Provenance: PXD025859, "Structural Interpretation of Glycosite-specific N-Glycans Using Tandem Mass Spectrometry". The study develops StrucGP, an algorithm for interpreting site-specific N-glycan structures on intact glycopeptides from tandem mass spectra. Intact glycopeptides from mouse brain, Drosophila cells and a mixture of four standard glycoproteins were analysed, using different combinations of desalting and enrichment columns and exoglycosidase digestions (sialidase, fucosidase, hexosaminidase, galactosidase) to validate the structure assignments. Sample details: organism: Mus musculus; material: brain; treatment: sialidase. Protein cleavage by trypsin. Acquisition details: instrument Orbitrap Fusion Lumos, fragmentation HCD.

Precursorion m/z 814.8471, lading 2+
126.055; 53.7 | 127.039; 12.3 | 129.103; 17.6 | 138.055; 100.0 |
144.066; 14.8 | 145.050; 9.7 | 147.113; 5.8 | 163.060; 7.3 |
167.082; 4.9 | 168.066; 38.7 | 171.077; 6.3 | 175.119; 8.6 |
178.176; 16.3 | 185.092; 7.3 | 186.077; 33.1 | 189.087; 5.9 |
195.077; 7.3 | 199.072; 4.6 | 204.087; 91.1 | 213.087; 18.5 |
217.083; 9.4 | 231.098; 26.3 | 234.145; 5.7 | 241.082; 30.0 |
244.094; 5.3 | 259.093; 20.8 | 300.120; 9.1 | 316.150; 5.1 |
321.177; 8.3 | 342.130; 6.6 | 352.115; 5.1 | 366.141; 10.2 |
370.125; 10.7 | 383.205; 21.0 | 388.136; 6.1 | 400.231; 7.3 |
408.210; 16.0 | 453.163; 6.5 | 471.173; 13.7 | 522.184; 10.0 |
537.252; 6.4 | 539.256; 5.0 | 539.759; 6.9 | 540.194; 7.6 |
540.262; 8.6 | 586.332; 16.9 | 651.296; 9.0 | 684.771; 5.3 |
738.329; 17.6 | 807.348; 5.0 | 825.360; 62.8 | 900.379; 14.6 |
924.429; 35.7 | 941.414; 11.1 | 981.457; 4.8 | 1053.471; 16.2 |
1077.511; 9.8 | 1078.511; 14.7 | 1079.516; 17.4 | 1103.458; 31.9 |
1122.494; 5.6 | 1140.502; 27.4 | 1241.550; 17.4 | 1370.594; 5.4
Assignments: 129.103 -> y1-H2O+, 147.113 -> y1+, 231.098 -> a2+, 234.145 -> y2+, 241.082 -> b2-H2O+, 259.093 -> b2+, 316.150 -> internal SEV, 321.177 -> y3+, 370.125 -> b3-H2O+, 388.136 -> b3+, 408.210 -> y4+, 471.173 -> b4-H2O+, 537.252 -> y5+, 651.296 -> y6+, 738.329 -> y7+, 807.348 -> y8-H2O+, 825.360 -> y8+, 924.429 -> y9+, 1053.471 -> y10+, 1122.494 -> y11-H2O+, 1140.502 -> y11+, 1241.550 -> y12+, 1370.594 -> y13+
Call: EEQ[+0.9840]TSEVSSNQ[+0.9840]SSSK
How sure: 0.95
Modified residues: deamidation on Q3 and deamidation on Q11 | Chemical formula: C62H101N17O34 | Theoretical neutral mass: 1627.6697 Da | Precursor mass error: +6.1 ppm | Explained intensity: 35% | Bond coverage: 13 of 14 | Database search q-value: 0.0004 | Protein match: Trafficking protein particle complex subunit 12 (Trappc12, Q8K2L8) | Species: Mus musculus